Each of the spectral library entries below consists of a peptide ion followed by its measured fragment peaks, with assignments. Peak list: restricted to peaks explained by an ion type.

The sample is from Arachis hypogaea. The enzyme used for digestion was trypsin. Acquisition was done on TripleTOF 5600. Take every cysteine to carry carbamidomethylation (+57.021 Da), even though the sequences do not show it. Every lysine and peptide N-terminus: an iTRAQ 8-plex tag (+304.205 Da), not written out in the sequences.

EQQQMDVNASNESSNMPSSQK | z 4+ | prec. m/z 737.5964
305.213(17) (tag ion)
329.147(9) (internal DVN)
375.134(9) (internal QMD)
434.252(100) (b1+)
451.318(56) (y1+)
544.293(7) (b2-H2O+)
562.315(76) (b2+)
666.412(30) (y3+)
690.371(8) (b3+)
753.445(27) (y4+)
818.432(12) (b4+)
832.489(8) (y5-H2O+)
850.490(83) (y5+)
949.458(22) (b5+)
1047.463(7) (b6-NH3+)
1064.513(8) (b6+)
1163.563(18) (b7+)
1277.612(13) (b8+)
1348.624(17) (b9+)
1660.740(7) (b12-H2O+)
Confidence: 99%

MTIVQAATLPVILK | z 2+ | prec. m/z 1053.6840
305.215(99) (tag ion)
436.245(53) (b1+)
451.325(63) (y1+)
537.294(58) (b2+)
564.410(45) (y2+)
650.388(46) (b3+)
677.474(37) (y3+)
749.461(83) (b4+)
873.596(54) (y5+)
877.518(35) (b5+)
1087.758(37) (y7+)
1102.618(100) (b8-H2O+)
1158.777(54) (y8+)
Confidence: 99%